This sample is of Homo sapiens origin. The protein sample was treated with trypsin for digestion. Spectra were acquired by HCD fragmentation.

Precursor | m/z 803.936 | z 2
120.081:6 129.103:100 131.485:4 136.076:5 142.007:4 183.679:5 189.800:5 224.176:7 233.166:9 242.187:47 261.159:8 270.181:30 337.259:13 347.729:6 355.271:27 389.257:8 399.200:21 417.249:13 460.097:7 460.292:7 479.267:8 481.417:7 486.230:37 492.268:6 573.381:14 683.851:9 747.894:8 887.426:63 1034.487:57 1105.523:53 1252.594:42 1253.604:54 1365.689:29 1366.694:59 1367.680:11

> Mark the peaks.
120.081: F immonium, 129.103: y1-H2O+, 224.176: b2-H2O+, 233.166: int(LF-CO), 242.187: b2+, 261.159: int(LF), 337.259: b3-H2O+, 355.271: b3+, 389.257: int(KLF), 399.200: y3+, 460.292: int(KLFA), 479.267: int(LFAF), 486.230: y4+, 573.381: b5+, 887.426: y9+, 1034.487: y10+, 1105.523: y11+, 1252.594: y12+, 1253.604: y12+ isotope, 1365.689: y13+

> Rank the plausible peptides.
LKLFAFGGTSVSHDK, probability 99%

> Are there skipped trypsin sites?
Cleavage was missed after K2, for a total of 1.

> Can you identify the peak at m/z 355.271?
Assignment for m/z 355.271: b3+, i.e. the first 3 residues (LKL), charge 1+.